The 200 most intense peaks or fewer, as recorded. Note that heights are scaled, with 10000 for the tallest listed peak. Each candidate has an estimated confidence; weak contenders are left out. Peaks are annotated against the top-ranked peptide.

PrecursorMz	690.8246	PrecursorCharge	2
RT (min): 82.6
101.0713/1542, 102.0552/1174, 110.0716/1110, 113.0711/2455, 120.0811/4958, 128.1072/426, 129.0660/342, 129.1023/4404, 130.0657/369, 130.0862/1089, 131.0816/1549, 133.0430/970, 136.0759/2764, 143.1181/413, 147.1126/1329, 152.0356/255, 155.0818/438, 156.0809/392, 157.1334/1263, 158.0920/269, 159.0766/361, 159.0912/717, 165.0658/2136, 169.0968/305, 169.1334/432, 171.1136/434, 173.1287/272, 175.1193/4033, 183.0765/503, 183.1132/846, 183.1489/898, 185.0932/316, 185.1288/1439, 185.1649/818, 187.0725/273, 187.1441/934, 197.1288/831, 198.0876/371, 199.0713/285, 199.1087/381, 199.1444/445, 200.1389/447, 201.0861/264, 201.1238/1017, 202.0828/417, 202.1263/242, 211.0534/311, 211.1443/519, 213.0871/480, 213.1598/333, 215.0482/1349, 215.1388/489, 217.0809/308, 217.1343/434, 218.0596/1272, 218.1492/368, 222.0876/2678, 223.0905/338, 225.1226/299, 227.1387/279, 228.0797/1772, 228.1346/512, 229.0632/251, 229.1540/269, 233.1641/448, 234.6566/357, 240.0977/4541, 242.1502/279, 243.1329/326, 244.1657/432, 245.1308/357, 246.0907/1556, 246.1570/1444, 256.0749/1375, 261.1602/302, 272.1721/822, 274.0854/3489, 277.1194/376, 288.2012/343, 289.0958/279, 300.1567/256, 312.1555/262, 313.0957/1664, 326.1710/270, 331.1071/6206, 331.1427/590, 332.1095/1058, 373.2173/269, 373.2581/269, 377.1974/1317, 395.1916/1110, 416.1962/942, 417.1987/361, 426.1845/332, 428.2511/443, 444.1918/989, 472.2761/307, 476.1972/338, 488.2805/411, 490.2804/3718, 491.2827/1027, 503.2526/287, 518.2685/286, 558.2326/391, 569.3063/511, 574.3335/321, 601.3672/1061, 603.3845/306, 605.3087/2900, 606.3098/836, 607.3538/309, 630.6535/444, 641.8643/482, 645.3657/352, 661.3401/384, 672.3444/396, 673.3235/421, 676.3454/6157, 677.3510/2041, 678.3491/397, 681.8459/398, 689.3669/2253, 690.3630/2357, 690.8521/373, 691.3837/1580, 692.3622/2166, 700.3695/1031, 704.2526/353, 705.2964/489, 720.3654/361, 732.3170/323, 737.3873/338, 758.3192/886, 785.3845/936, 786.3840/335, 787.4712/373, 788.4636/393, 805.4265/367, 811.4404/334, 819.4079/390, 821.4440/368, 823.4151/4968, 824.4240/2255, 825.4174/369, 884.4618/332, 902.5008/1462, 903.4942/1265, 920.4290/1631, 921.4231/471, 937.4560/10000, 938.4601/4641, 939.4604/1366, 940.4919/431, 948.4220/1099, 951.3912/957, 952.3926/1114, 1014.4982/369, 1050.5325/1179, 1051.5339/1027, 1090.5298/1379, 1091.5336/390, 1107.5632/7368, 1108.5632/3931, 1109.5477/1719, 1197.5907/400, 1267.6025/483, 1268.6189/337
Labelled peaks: y1 +R (175.1193) | y2 +A (246.1570) | y3 +M (377.1974) | y4 +L (490.2804) | y5 +D (605.3087) | y6 +A (676.3454) | y7 +F (823.4151) | y8 +N (937.4560) | y9 +L (1050.5325) | y10 +G (1107.5632) | y11 +C[Carbamidomethyl] (1267.6025) | b2 +[Acetyl]-AC[Carbamidomethyl] (274.0854) | b3 +G (331.1071) | b4 +L (444.1918) | b5 +N (558.2326) | b6 +F (705.2964) | y1-NH3 (158.0920) | y8-NH3 (920.4290) | y10-NH3 (1090.5298) | b2-H2O (256.0749) | b3-H2O (313.0957) | b4-H2O (426.1845) | a2 (246.0907) | a4 (416.1962) | internal GL-CO (143.1181) | internal AD-CO (159.0766) | internal GL (171.1136) | internal AD (187.0725) | internal LN-CO (200.1389) | internal C[Carbamidomethyl]G (218.0596) | internal LN (228.1346) | internal LM (245.1308) | internal ADL (300.1567) | internal C[Carbamidomethyl]GL (331.1427) | F immonium (120.0811) | C(cam) immonium (133.0430) | b3 13C (332.1095) | a4 13C (417.1987) | y4 13C (491.2827) | y5 13C (606.3098) | y6 13C (677.3510) | y6 13C2 (678.3491) | y7 13C (824.4240) | y8 13C (938.4601) | y8 13C2 (939.4604) | y9 13C (1051.5339) | y10-NH3 13C (1091.5336) | y10 13C (1108.5632)
Top hit: [Acetyl]-AC[Carbamidomethyl]GLNFADLMAR, 0.85; something unlisted, 0.15
Elemental formula: C58H93N17O18S2
Calculated mass: 1379.6326 Da
Mass error: +1.5 ppm
Backbone bonds with an ion: 11 of 11
Source protein: Synaptic vesicle membrane protein VAT-1 homolog (VAT1, Q99536)
Species: Homo sapiens
Measured neutral mass: 1379.635 Da
Order taken from the database: none

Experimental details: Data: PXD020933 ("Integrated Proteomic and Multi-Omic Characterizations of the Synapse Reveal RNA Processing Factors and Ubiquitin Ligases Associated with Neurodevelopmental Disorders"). Species in the dataset: Homo sapiens and Mus musculus. Sample details: strain: hiPSC-derived induced neurons; material: induced neurons; time: 3 weeks; extract: postsynaptic density fraction. Enzyme: trypsin. These are HCD spectra acquired on Q Exactive.